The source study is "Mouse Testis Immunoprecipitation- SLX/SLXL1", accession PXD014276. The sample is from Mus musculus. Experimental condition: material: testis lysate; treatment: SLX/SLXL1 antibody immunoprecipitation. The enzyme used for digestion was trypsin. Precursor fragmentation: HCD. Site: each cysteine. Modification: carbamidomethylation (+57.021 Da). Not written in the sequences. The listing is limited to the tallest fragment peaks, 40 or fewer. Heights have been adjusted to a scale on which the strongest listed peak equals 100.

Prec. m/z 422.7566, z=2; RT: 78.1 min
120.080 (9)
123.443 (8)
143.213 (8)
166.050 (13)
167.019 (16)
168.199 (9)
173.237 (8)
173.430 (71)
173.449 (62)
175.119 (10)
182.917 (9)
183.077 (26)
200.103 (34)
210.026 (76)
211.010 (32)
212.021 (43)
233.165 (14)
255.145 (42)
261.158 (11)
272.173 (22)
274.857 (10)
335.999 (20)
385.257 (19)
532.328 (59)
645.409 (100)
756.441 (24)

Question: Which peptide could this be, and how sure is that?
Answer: AQLFLPR 98%

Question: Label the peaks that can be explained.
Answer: 120.080 is F immonium; 175.119 is y1; 183.077 is b2-NH3; 200.103 is b2; 255.145 is y2-NH3; 272.173 is y2; 385.257 is y3; 532.328 is y4; 645.409 is y5; 756.441 is y6-NH3

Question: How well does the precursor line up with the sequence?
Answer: The deviation from the calculated m/z of 422.7556 is +2.3 ppm.